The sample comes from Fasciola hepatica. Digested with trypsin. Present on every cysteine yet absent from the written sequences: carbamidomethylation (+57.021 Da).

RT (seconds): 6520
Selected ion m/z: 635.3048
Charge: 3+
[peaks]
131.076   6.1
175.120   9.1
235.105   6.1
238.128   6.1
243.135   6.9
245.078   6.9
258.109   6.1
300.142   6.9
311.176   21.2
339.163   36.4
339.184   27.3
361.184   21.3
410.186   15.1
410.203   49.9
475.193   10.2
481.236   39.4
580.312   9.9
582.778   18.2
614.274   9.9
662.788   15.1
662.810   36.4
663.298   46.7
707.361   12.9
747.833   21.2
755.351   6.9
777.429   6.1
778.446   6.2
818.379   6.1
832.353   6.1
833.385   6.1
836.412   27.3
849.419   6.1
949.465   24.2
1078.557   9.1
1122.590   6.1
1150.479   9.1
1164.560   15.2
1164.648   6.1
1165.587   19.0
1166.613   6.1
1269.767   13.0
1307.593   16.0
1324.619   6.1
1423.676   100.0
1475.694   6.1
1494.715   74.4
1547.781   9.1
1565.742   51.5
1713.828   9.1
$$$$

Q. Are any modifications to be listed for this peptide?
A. Yes, list cyclisation to pyroglutamate on the N-terminus.

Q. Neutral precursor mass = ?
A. The m/z less the proton mass (1.00728), all multiplied by 3, is 1902.893 Da.

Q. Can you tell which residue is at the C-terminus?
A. R, arginine.

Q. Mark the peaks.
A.
* 175.120 = y1
* 361.184 = y3
* 707.361 = y6
* 949.465 = y8
* 1164.560 = y10
* 582.778 = y10 2+
* 1324.619 = y11
* 662.810 = y11 2+
* 1423.676 = y12
* 1494.715 = y13
* 1565.742 = y14
* 339.163 = b3
* 410.203 = b4
* 481.236 = b5
* 580.312 = b6
* 818.379 = y7-H2O
* 410.186 = y7-NH3 2+
* 1307.593 = y11-NH3
* 311.176 = a3
* 243.135 = internal IE

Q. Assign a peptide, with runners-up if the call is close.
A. (pyro)-QNLAAVCSQIESMKADR - 99%

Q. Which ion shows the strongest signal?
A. Identity of m/z 1423.676: y12 - the last 12 residues (VCSQIESMKADR), charge 1+.

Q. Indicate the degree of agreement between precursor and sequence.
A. theoretical_mz=635.3049; error=-0.1 ppm.